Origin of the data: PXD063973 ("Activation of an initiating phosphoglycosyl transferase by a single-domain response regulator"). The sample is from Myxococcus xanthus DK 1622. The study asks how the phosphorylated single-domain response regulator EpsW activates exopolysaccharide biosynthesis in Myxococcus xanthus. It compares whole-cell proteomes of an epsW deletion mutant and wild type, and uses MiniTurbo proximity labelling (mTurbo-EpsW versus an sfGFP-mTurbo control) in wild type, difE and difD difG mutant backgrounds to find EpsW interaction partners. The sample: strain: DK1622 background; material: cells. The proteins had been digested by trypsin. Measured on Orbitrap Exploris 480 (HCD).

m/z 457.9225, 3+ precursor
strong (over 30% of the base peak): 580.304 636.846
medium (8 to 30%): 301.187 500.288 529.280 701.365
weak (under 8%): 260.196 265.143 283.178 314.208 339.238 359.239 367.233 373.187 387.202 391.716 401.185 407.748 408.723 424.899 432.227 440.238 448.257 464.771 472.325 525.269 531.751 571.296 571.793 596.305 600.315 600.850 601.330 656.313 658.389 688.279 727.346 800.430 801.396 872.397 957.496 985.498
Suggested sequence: VLC(cam)ANRGEIAIR (very strong)
Formula: C57H102N20O17S
Calculated monoisotopic mass: 1370.7453 Da
Matched intensity: 68%
Protein's organism: Myxococcus xanthus
Residues whose order the peaks leave open: A10-R12
Matched peaks: 580.304 y(10)(2+); 636.846 y(11)(2+); 500.288 y(9)(2+); 301.187 y(5)(2+); 571.793 y(10)-NH3(2+); 464.771 y(8)(2+); 658.389 y(6); 472.325 y(4); 359.239 y(3); 424.899 y(11)(3+); 387.202 y(10)(3+); 571.296 y(10)-H2O(2+); 407.748 y(7)(2+); 373.187 b(3)